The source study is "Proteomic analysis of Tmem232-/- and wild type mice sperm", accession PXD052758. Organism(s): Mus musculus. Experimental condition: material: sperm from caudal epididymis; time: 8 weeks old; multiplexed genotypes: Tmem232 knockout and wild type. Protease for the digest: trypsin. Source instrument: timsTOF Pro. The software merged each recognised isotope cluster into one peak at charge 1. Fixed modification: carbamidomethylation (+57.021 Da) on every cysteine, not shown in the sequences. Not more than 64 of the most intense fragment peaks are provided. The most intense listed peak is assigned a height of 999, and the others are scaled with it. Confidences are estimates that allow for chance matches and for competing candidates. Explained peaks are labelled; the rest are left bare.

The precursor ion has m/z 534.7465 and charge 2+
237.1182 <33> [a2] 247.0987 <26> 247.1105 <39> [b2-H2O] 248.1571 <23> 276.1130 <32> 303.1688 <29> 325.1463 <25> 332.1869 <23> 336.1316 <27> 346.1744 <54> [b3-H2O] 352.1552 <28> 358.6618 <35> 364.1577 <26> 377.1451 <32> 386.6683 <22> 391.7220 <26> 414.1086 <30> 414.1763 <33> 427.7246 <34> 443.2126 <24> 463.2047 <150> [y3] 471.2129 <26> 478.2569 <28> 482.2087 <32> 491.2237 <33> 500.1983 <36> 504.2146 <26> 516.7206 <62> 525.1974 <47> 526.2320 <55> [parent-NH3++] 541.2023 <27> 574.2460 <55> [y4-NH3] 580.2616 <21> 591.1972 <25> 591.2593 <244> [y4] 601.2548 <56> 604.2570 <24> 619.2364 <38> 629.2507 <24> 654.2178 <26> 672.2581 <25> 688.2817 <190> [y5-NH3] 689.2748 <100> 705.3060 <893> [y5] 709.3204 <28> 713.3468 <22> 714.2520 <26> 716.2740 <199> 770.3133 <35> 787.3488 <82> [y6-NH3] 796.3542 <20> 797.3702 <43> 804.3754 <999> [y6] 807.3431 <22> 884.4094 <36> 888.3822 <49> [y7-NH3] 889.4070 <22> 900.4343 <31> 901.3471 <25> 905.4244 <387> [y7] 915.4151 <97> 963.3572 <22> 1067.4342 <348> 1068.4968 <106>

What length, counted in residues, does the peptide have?
Peptide length = 8 residues.

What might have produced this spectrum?
YTVNQCQR (0.99)

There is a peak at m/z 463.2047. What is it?
At m/z 463.2047 the ion is y3, which denotes the last 3 residues (CQR), charge 1+.